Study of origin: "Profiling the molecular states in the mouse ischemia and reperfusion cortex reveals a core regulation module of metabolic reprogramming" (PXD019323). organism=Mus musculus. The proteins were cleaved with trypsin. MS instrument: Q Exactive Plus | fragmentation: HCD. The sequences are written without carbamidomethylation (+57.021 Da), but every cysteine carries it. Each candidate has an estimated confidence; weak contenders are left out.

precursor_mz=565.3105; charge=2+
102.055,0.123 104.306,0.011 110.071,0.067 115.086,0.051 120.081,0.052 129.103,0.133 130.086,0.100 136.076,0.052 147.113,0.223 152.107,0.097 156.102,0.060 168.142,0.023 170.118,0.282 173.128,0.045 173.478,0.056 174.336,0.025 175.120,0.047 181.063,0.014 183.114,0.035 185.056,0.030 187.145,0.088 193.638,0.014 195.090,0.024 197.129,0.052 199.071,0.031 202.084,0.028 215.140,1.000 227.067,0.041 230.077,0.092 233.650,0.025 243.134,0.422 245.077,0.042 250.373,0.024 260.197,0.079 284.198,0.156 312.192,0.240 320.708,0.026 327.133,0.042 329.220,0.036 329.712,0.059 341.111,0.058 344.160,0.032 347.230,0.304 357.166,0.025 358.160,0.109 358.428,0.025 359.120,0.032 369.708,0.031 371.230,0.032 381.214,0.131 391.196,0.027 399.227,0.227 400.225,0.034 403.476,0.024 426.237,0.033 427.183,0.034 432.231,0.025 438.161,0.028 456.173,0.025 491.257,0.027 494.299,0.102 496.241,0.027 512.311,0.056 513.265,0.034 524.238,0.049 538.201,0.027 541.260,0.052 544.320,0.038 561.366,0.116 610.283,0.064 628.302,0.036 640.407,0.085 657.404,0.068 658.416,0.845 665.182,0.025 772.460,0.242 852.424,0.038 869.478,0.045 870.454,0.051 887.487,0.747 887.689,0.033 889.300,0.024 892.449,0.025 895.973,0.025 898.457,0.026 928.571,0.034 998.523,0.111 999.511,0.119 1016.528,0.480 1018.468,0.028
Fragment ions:
y1: 147.113
y2: 260.197
y3: 347.230
y4: 561.366
y5: 658.416
y5(2+): 329.712
y6: 772.460
y7: 887.487
y8: 1016.528
b2: 243.134
b3: 358.160
y1-H2O: 129.103
y1-NH3: 130.086
y3-H2O: 329.220
y5-H2O: 640.407
y5-H2O(2+): 320.708
y7-H2O: 869.478
y7-NH3: 870.454
y8-H2O: 998.523
y8-NH3: 999.511
a2: 215.140
internal DN-CO: 202.084
internal ED-H2O: 227.067
internal DN: 230.077
internal ED: 245.077
internal PK[+86.0368]-CO: 284.198
internal PK[+86.0368]: 312.192
internal DNP: 327.133
internal EDN-H2O: 341.111
internal EDN: 359.120
internal PK[+86.0368]S-H2O: 381.214
internal PK[+86.0368]S: 399.227
internal NPK[+86.0368]: 426.237
internal EDNP: 456.173
internal PK[+86.0368]SL: 512.311
internal NPK[+86.0368]S: 513.265
internal DNPK[+86.0368]: 541.260
immonium E: 102.055
Ranking:
* LEDNPK[+86.0368]SLK, 90%
PTMs: hydroxyisobutyrylation on K6 | Chemical formula: C49H84N12O18 | Mass error: +3.4 ppm | Bond coverage: 8 of 8 | Protein's organism: Mus musculus | Measured neutral mass: 1128.606 Da